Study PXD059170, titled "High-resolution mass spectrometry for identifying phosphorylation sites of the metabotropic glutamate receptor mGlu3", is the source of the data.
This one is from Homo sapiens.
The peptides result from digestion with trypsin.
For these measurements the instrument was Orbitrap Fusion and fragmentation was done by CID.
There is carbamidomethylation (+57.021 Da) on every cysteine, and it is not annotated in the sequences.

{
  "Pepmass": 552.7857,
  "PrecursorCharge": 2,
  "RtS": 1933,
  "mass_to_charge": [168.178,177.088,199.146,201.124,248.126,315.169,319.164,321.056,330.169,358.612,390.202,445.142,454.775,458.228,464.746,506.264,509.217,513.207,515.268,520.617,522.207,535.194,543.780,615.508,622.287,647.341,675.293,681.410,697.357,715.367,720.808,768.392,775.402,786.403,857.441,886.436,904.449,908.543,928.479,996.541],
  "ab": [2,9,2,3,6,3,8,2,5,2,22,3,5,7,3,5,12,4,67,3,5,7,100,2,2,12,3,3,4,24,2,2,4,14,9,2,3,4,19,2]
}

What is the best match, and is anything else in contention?
1. TVEGAGSIAAATG (99%)

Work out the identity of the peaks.
177.088 [y2]; 248.126 [y3]; 319.164 [y4]; 390.202 [y5]; 647.341 [y8]; 775.402 [y10]; 904.449 [y11]; 201.124 [b2]; 330.169 [b3]; 458.228 [b5]; 715.367 [b8]; 786.403 [b9]; 857.441 [b10]; 928.479 [b11]; 886.436 [y11-H2O]; 697.357 [b8-H2O]; 768.392 [b9-H2O]; 543.780 [precursor-H2O^2+]; 315.169 [int AAAT]

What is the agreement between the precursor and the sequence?
Theory gives m/z 552.7802; the error is then +9.9 ppm.